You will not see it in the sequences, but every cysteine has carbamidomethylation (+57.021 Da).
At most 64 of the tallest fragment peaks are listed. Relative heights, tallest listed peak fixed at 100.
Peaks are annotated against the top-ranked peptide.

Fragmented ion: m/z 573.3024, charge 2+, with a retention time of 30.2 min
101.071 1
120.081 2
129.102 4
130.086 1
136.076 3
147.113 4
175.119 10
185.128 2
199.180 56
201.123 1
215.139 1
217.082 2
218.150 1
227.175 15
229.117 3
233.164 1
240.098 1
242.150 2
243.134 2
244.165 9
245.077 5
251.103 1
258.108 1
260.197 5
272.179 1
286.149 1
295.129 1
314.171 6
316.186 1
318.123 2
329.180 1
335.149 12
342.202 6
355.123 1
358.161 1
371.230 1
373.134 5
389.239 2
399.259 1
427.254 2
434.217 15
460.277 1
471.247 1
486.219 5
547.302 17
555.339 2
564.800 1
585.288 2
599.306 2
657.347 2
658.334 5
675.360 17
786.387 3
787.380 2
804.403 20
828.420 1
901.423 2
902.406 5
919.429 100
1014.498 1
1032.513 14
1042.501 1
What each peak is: 175.119 -> y1 +R; 335.149 -> y2 +C; 434.217 -> y3 +V; 547.302 -> y4 +L; 675.360 -> y5 +Q; 804.403 -> y6 +E; 919.429 -> y7 +D; 1032.513 -> y8 +I; 227.175 -> b2 +II; 342.202 -> b3 +D; 471.247 -> b4 +E; 599.306 -> b5 +Q; 318.123 -> y2-NH3; 658.334 -> y5-NH3; 786.387 -> y6-H2O; 787.380 -> y6-NH3; 901.423 -> y7-H2O; 902.406 -> y7-NH3; 1014.498 -> y8-H2O; 199.180 -> a2; 201.123 -> internal-ID-CO; 217.082 -> internal-DE-CO; 229.117 -> internal-ID; 240.098 -> internal-EQ-H2O; 242.150 -> internal-QL; 245.077 -> internal-DE; 258.108 -> internal-EQ; 355.123 -> internal-DEQ-H2O; 358.161 -> internal-IDE; 373.134 -> internal-DEQ; 486.219 -> internal-IDEQ; 101.071 -> immonium Q
Candidate: IIDEQLVCR - very strong, 99%
Chemical formula: C48H84N14O16S
Theoretical neutral mass: 1144.5910 Da
Precursor mass error: -0.7 ppm
Share of listed intensity explained: 84%
Bond coverage: 8 of 8
Order taken from the database: none

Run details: The sample: run type: standard. Tandem mass spectra were obtained by HCD. These are synthetic peptides, not a digest.